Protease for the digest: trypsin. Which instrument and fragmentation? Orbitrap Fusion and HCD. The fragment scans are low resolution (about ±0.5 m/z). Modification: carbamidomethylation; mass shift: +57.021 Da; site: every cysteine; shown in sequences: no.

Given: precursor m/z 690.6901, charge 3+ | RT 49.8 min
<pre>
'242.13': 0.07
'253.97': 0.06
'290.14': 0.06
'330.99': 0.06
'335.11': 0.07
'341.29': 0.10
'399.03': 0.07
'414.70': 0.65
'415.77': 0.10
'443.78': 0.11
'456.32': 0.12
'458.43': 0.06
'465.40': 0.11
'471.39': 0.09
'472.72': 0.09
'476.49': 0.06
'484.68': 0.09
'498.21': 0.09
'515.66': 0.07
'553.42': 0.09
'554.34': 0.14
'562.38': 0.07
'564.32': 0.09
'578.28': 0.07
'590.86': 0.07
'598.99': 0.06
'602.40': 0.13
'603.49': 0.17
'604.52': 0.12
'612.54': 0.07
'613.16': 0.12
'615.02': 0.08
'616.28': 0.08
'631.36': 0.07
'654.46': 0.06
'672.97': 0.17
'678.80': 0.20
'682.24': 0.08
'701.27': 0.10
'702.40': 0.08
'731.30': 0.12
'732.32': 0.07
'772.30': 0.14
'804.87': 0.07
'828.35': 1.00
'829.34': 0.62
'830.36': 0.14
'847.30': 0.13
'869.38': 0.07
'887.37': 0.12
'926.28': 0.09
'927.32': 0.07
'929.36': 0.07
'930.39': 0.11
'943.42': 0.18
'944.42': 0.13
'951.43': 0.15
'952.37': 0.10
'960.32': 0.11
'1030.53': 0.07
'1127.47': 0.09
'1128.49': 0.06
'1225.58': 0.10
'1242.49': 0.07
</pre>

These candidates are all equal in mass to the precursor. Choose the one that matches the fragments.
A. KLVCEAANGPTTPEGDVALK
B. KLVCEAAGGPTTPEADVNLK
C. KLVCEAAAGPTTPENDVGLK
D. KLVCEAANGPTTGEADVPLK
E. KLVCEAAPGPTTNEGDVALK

A, KLVCEAANGPTTPEGDVALK. b and y ions matched: 19 for A, 6 for B, 5 for C, 17 for D and 12 for E.

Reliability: 0.99
Peak labels:
| m/z | ion |
|---|---|
| 341.29 | b3+ |
| 414.70 | y8++ |
| 443.78 | b8++ |
| 465.40 | y9++ |
| 515.66 | y10++ |
| 562.38 | b11-H2O++ |
| 564.32 | y11++ |
| 602.40 | y6+ |
| 701.27 | b6+ |
| 731.30 | y7+ |
| 732.32 | y7+ M+1 |
| 772.30 | b7+ |
| 828.35 | y8+ |
| 829.34 | y8+ M+1 |
| 869.38 | b8-NH3+ |
| 926.28 | b9-NH3+ |
| 927.32 | b9-NH3+ M+1 |
| 929.36 | y9+ |
| 943.42 | b9+ |
| 944.42 | b9+ M+1 |
| 1030.53 | y10+ |
| 1127.47 | y11+ |
| 1128.49 | y11+ M+1 |
| 1242.49 | b12+ |